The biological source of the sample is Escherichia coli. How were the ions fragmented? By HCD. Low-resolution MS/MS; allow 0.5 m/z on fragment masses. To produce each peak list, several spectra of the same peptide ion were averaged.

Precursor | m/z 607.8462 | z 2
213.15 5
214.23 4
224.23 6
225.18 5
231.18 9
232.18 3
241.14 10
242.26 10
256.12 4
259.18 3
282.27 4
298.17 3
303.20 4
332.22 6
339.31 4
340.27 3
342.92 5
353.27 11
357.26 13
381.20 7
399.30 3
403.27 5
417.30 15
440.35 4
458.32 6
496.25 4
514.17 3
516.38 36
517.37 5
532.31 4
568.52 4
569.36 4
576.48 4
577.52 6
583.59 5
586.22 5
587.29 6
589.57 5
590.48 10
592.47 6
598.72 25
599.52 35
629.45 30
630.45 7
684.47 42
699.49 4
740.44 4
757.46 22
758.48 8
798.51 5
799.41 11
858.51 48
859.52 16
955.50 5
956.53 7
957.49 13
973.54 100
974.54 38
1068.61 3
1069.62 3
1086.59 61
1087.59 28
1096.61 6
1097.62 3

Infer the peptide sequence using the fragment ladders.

At charge 2+, a precursor m/z of 607.8462 gives a neutral mass of 1213.678 Da.

With water plus a proton (19.018) as the starting point, the y ladder from the C-terminus reads:
y2 232.18: +213.16 = a gap that may be G + R, or N + V (this step gives no order)
y3 303.20: +71.02 = A
y4 417.30: +114.10 = N
y5 516.38: +99.08 = V
y6 629.45: +113.07 = L/I
y7 757.46: +128.01 = K/Q
y8 858.51: +101.05 = T
y9 973.54: +115.03 = D
y10 1086.59: +113.05 = L/I
Beyond the last y ion, up to the whole peptide (MH+): 128.10 = K/Q

Series: b; read from: N-terminus; start: a proton (1.007):
b2 242.26: +241.25 = a gap that may be K/Q + L/I (this step gives no order)
b3 357.26: +115.00 = D
b4 458.32: +101.06 = T
b5 586.22: +127.90 = K/Q
b6 699.49: +113.27 = L/I
b7 798.51: +99.02 = V

Partial sequence: (K/Q)LDT(K/Q)LVNA{213.16}. I and L are not distinguished.

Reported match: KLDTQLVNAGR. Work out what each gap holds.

213.16 Da is GR, whose residues add up to 213.123.
Calculated mass 1213.678 Da; observed 1213.678 Da.

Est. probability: 0.99
Fragment annotation: 224.23 b2-H2O, 232.18 y2, 242.26 b2, 303.20 y3, 339.31 b3-H2O, 357.26 b3, 399.30 y4-H2O, 417.30 y4, 440.35 b4-H2O, 458.32 b4, 516.38 y5, 517.37 y5 M+1, 586.22 b5, 598.72 precursor-H2O^2, 629.45 y6, 630.45 y6 M+1, 699.49 b6, 740.44 y7-NH3, 757.46 y7, 758.48 y7 M+1, 798.51 b7, 858.51 y8, 859.52 y8 M+1, 955.50 y9-H2O, 956.53 y9-NH3, 973.54 y9, 974.54 y9 M+1, 1068.61 y10-H2O, 1069.62 y10-NH3, 1086.59 y10, 1087.59 y10 M+1